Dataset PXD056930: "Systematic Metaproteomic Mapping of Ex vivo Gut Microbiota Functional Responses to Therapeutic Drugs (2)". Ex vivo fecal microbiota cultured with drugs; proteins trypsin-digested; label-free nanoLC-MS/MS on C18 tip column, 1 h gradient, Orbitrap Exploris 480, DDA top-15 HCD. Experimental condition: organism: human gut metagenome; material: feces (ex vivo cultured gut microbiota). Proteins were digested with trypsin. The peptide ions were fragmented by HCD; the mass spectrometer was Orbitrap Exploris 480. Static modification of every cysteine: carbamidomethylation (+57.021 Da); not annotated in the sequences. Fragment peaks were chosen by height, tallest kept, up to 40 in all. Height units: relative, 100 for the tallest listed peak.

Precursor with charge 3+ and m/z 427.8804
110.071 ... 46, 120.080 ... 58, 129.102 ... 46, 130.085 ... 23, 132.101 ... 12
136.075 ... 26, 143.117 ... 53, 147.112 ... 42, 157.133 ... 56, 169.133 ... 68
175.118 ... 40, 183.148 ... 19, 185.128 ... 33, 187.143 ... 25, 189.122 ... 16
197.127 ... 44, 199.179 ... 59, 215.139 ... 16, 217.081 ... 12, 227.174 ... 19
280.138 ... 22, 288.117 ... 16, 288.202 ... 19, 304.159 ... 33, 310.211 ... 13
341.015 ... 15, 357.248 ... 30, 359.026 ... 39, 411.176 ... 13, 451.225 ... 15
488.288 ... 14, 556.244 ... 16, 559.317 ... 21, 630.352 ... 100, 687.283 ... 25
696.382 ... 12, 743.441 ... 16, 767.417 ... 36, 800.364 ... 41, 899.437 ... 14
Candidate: none found